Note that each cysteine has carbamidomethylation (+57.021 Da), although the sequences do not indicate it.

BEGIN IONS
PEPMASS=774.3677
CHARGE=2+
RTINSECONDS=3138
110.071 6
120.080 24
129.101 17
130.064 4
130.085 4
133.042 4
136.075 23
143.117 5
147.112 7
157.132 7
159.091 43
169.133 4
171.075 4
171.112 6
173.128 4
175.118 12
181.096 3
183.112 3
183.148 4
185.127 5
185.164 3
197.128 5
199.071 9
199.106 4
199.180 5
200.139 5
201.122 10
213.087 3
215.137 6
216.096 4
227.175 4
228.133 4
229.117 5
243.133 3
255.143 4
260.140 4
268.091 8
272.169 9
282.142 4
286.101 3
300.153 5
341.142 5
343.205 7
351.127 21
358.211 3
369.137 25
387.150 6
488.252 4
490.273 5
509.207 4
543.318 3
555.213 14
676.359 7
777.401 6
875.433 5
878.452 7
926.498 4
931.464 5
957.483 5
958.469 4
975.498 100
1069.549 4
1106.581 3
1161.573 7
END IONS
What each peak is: 175.118 y1, 272.169 y2, 343.205 y3, 490.273 y4, 676.359 y5, 777.401 y6, 878.452 y7, 975.498 y8, 488.252 y8(2+), 1161.573 y9, 199.071 b2, 286.101 b3, 387.150 b4, 255.143 y2-NH3, 957.483 y8-H2O, 958.469 y8-NH3, 268.091 b3-H2O, 369.137 b4-H2O, 555.213 b5-H2O, 171.075 a2, 171.112 internal PT-CO, 181.096 internal PT-H2O, 199.106 internal PT, 282.142 internal PTT-H2O, 300.153 internal PTT, 120.080 imm(F), 159.091 imm(W)
Proposed sequence: TN(-nh3)STWPTTWFAPR, about even, 60%

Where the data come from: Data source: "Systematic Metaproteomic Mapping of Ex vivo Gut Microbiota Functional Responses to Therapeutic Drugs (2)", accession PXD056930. The sample: organism: human gut metagenome; material: feces (ex vivo cultured gut microbiota). Protease: trypsin. MS2 spectra: HCD, acquired on Orbitrap Exploris 480.